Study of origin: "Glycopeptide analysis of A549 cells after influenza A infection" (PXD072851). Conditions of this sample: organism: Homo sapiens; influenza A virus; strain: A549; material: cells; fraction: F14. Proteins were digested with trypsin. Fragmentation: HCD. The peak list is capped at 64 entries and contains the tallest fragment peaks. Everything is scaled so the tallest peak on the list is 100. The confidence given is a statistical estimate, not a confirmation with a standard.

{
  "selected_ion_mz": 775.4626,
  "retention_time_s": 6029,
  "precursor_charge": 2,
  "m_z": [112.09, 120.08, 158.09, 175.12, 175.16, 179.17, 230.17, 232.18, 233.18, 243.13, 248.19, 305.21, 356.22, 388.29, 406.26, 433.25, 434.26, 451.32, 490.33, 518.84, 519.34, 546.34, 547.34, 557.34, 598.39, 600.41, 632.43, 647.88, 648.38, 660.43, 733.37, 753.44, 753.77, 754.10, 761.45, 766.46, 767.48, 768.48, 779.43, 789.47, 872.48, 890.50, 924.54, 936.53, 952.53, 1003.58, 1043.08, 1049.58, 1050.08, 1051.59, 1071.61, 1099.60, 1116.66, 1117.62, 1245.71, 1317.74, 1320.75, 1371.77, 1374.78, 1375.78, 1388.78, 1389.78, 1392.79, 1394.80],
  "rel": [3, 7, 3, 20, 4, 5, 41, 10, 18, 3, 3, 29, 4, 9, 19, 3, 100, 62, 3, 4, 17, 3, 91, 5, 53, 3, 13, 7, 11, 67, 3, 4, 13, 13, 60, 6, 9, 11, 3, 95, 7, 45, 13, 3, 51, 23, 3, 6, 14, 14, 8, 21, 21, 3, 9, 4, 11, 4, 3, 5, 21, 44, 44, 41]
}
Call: [TMTpro]-ELIEYFK[TMTpro] (confident, 99%)
Mods: a TMTpro tag on the N-terminus and a TMTpro tag on K7 | Elemental formula: C62[13C]14H118N10[15N]4O19 | Monoisotopic mass: 1548.9049 Da | Mass error: +3.7 ppm | Share of listed intensity explained: 65% | Bonds covered: 6 of 6 | Taxon: Homo sapiens | Neutral mass: 1548.911 Da
Annotated peaks: 451.32 [y1+], 598.39 [y2+], 761.45 [y3+], 890.50 [y4+], 1003.58 [y5+], 1116.66 [y6+], 434.26 [b1+], 547.34 [b2+], 660.43 [b3+], 789.47 [b4+], 952.53 [b5+], 1099.60 [b6+], 872.48 [y4-H2O+], 406.26 [a1+], 519.34 [a2+], 632.43 [a3+], 924.54 [a5+], 1071.61 [a6+], 766.46 [parent-H2O++], 243.13 [int IE], 356.22 [int LIE], 120.08 [immonium F], 305.21 [whole tag]